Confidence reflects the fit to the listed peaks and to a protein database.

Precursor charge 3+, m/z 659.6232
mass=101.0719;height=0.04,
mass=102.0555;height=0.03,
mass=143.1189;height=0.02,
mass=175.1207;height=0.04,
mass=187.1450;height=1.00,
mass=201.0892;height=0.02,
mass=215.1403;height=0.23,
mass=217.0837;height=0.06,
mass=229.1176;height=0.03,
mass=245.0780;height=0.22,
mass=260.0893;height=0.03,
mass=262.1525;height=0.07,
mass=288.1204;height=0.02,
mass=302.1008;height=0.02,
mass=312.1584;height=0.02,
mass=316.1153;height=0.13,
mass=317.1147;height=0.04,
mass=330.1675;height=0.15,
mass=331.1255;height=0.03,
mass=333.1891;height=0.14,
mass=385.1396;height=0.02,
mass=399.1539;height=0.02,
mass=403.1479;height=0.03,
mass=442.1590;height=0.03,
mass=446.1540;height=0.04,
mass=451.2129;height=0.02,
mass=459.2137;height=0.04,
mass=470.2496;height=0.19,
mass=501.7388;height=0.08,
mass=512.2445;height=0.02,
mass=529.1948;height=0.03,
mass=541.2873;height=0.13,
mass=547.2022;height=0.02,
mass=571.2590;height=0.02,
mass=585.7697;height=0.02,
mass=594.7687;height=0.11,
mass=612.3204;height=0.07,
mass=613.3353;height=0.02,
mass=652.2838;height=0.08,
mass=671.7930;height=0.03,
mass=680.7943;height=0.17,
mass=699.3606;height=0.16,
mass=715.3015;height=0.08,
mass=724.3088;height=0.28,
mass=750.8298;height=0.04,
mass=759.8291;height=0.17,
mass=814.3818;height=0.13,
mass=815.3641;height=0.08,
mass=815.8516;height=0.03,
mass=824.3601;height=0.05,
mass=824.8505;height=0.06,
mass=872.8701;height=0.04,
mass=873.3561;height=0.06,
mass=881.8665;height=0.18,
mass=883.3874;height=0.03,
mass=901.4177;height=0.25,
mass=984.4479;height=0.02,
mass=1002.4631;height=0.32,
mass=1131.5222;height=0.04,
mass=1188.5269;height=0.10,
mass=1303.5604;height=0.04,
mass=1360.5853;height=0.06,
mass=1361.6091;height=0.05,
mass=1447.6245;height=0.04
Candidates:
1. TLDEASGDGETSDSAAHASR, probability 99%
Modifications: none | Calculated mass: 1975.8355 Da | Error: +6.2 ppm | Matched intensity: 90% | Backbone bonds with an ion: 18 of 19 | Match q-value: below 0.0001 | From protein: Helicase (C3Y92_03985, A0A4P6HH53) | Residues: 105-124 | Neutral mass: 1975.848 Da | Order not fixed by the main ion series: T1-L2
Marked peaks: 102.0555 imm E, 175.1207 y1, 187.1450 a2, 201.0892 int(EA), 215.1403 b2, 217.0837 int(DE-CO), 229.1176 int(LD), 245.0780 int(DE), 260.0893 int(SGD), 262.1525 y2, 288.1204 int(EAS), 302.1008 int(DGE), 312.1584 b3-H2O, 316.1153 int(DEA), 330.1675 b3, 331.1255 int(ASGD), 333.1891 y3, 403.1479 int(DEAS), 451.2129 y9++, 459.2137 b4, 470.2496 y4, 501.7388 y10++, 512.2445 b5-H2O, 541.2873 y5, 585.7697 y12-H2O++, 594.7687 y12++, 612.3204 y6, 652.2838 y13++, 671.7930 y14-H2O++, 680.7943 y14++, 699.3606 y7, 715.3015 y15-H2O++, 724.3088 y15++, 750.8298 y16-H2O++, 759.8291 y16++, 814.3818 y8, 824.3601 y17++, 872.8701 y18-H2O++, 873.3561 y18-NH3++, 881.8665 y18++, 901.4177 y9, 984.4479 y10-H2O, 1002.4631 y10, 1131.5222 y11, 1188.5269 y12, 1303.5604 y13, 1360.5853 y14, 1447.6245 y15

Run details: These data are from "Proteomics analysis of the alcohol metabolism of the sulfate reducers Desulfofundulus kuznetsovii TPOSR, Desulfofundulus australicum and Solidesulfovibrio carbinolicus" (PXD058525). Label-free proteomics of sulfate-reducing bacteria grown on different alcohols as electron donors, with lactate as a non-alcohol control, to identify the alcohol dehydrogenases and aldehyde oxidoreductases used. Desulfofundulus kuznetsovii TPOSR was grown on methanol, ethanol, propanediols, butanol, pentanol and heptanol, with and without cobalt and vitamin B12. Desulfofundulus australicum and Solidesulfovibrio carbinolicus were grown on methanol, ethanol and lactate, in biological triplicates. Conditions of this sample: material: cells; genotype: wild type; treatment: electron donor: ethanol; dose: 20 mM; medium: sulfate basal medium with cobalt and vitamin B12; time: mid-exponential phase. Peptides were generated by digestion with trypsin. Fragmentation by HCD; spectra measured on Orbitrap Exploris 480.